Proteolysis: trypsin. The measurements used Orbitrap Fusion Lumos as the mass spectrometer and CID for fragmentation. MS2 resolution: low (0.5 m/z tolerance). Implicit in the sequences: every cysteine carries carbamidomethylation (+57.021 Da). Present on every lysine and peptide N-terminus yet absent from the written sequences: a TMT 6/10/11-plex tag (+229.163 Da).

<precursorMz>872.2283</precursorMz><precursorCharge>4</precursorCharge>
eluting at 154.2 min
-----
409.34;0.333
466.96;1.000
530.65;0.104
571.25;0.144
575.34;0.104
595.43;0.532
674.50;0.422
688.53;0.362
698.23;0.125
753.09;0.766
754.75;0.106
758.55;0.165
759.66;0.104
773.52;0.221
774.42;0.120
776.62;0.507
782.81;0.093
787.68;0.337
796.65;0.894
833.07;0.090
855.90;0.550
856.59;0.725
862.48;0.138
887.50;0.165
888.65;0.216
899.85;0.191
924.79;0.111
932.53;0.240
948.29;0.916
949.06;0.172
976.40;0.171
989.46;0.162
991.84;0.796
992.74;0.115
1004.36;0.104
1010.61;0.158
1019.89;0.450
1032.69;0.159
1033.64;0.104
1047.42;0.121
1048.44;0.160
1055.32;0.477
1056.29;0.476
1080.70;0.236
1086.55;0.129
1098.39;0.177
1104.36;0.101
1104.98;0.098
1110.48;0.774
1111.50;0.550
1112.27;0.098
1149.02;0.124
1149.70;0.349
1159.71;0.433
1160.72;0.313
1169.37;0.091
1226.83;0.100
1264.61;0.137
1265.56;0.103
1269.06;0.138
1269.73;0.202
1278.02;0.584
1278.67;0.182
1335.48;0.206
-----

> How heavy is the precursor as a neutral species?
A neutral mass of 3484.884 Da follows from (m/z − 1.00728) × 4.

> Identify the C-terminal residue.
That is arginine (R).

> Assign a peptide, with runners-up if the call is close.
DKDDQEWESPSPPKPTVFISGVIAR
Est. probability: 0.99

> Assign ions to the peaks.
b4^2 466.96
y16^2 948.29
b9^2 796.65
y17^2 991.84
b8^2 753.09
y21^2 1278.02
y14^2 855.90
b6^2 595.43
b14^3 776.62
y11 1159.71
a2 674.50
b7^2 688.53
b3^2 409.34
y11 M+1 1160.72
b4 932.53
b11^2 888.65
y22^2 1335.48
y15^2 899.85
y8 862.48
y19^2 1149.02
b18^3 924.79

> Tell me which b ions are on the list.
b3, b4, b6, b7, b8, b9, b11, b14 and b18.